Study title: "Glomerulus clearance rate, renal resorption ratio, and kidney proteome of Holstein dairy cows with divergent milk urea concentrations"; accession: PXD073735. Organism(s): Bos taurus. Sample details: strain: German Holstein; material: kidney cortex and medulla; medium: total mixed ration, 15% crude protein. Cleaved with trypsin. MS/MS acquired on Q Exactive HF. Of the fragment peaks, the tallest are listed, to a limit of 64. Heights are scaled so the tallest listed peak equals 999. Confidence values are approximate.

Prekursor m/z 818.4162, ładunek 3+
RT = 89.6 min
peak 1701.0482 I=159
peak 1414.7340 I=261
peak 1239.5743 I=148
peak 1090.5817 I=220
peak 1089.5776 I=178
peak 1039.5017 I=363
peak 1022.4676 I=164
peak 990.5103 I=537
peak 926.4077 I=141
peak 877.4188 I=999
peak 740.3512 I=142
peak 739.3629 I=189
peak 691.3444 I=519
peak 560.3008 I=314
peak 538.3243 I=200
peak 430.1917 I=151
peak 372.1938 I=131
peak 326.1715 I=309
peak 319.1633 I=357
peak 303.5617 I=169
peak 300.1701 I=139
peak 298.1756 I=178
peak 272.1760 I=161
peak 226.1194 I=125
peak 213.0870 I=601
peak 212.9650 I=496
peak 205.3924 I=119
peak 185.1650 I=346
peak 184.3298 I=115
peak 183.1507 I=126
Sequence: ALADEPQNSLPDIVIWMLQGDK - good, 90%
Modifications: none; Chemical formula: C109H173N27O35S; Calculated monoisotopic mass: 2452.2308 Da; Share of listed intensity explained: 73%; Source protein: Dysferlin (DYSF, A6QQP7); Organism: Bos taurus
Fragment matches: y3+ (319.1633), y5+ (560.3008), y6+ (691.3444), y7+ (877.4188), y8+ (990.5103), y9+ (1089.5776), y12+ (1414.7340), b9+ (926.4077), b10+ (1039.5017), y4-NH3+ (430.1917), b10-NH3+ (1022.4676), int(PD) (213.0870), int(PQ) (226.1194), int(IW-CO) (272.1760), int(SLP) (298.1756), int(IW) (300.1701), int(LPD) (326.1715), int(PDIVI) (538.3243), y9+ iso1 (1090.5817)